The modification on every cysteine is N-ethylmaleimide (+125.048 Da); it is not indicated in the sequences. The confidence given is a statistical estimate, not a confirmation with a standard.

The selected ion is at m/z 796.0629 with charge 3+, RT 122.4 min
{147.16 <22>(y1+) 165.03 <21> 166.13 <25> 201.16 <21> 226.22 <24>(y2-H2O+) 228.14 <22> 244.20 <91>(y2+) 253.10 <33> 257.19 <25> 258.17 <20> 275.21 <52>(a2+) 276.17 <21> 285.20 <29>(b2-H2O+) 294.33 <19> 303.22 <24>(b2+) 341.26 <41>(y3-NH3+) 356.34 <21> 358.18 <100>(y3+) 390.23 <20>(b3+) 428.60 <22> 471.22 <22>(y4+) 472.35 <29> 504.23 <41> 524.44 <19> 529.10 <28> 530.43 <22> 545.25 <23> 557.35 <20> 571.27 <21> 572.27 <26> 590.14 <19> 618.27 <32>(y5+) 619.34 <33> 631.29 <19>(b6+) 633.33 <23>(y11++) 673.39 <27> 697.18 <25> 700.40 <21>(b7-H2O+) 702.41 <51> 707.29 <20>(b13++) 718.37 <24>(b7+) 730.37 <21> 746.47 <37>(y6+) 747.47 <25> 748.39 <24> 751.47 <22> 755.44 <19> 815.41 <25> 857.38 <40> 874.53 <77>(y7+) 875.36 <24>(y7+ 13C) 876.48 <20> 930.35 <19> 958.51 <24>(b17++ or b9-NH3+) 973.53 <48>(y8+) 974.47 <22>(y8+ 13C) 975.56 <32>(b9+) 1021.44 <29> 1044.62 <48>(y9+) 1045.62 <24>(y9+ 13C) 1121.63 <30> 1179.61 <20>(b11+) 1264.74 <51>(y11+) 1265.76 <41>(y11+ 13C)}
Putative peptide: (ac)-IFSGPSSEQFGYAVQQFINPK
Probability correct: 60%
Measured neutral mass: 2385.167 Da

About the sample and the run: Organisms in this study: Homo sapiens and Mus musculus. Experimental condition: extract: in-gel tryptic digest. Peptides were produced with trypsin as the protease. For these measurements the instrument was Orbitrap Fusion Lumos and fragmentation was done by HCD. Fragment tolerance: 0.5 m/z.